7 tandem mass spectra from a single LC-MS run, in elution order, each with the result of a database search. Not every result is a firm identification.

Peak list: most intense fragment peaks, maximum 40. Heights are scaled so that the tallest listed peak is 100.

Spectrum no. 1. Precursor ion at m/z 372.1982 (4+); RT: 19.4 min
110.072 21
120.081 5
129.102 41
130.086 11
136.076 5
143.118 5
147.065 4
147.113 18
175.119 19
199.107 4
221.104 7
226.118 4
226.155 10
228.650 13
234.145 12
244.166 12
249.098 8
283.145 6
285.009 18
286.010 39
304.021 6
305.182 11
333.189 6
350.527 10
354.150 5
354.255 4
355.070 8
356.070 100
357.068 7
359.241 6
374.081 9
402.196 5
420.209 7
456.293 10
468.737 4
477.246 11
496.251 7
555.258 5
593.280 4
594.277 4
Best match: unassigned
Measured neutral mass: 1484.764 Da

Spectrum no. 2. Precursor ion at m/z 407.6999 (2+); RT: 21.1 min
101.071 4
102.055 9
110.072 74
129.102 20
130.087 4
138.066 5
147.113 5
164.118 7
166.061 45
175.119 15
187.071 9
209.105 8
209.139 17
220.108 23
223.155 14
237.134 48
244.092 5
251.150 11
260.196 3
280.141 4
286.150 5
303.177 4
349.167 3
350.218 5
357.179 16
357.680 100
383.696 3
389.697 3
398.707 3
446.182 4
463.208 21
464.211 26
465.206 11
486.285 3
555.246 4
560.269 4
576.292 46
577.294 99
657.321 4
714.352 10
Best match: not identified
Measured neutral mass: 813.385 Da

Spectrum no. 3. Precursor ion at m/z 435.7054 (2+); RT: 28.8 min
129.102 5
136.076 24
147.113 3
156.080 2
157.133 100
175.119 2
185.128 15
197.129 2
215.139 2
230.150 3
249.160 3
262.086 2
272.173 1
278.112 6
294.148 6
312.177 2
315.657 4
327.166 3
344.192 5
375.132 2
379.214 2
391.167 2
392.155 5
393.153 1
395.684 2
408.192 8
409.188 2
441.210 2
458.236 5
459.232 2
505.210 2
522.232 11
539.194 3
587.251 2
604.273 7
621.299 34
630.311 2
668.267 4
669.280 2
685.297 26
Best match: unassigned
Measured neutral mass: 869.396 Da

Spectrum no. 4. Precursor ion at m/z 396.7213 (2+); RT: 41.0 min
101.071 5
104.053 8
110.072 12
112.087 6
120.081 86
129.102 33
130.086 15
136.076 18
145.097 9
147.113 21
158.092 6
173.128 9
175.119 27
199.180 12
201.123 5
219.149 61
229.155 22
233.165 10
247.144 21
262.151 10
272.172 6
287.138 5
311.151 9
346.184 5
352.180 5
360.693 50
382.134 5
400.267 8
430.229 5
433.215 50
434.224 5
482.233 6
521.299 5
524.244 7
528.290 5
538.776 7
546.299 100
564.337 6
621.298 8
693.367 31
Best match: VFISNGR
Conf.: 0.95
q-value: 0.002; Measured neutral mass: 791.428 Da
Assigned peaks:
mz,ion
546.30,y5
120.08,Imm-F
219.15,a2
433.22,y4
693.37,y6
175.12,y1
247.14,b2
173.13,IS-CO internal
158.09,y1-NH3
112.09,Imm-R-NH3
201.12,IS internal
346.18,y3
528.29,y5-H2O

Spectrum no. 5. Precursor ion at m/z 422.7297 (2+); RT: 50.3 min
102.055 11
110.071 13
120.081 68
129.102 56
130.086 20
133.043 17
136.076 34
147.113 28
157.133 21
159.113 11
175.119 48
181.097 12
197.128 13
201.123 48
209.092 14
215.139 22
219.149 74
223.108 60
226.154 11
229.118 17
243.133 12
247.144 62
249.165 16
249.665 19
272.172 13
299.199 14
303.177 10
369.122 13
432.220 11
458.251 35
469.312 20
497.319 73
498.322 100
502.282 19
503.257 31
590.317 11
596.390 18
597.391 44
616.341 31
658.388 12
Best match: DLLAEQR
Conf.: 0.80
Also possible: other (0.20)
Measured neutral mass: 843.445 Da
Assigned peaks:
mz,ion
175.12,y1
201.12,a2
503.26,y4
616.34,y5
229.12,b2
432.22,y3
102.06,Imm-E
303.18,y2

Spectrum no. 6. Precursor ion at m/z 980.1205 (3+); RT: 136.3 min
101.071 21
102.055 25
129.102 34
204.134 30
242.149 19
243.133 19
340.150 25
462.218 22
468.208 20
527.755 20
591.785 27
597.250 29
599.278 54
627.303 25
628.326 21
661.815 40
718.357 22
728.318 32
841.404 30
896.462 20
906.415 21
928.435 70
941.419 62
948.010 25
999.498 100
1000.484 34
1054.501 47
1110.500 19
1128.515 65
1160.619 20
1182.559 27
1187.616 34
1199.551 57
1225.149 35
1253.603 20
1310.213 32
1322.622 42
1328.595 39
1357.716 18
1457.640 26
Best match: no confident match
Measured neutral mass: 2937.340 Da

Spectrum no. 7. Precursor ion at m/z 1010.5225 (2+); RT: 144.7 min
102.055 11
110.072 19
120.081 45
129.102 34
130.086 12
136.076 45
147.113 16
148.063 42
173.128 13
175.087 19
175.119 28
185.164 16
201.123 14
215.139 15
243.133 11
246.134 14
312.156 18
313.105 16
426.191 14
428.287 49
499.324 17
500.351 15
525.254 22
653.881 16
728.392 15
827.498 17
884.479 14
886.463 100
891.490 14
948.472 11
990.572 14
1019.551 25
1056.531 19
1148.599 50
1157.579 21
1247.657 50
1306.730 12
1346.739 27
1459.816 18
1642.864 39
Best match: no confident match
Measured neutral mass: 2019.030 Da

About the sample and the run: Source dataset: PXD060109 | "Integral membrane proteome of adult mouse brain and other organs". Sample: Mus musculus. Recorded for this sample: genotype: wild type; material: skeletal muscle; extract: integral membrane fraction (carbonate-extracted); time: adult. The digest was prepared with trypsin.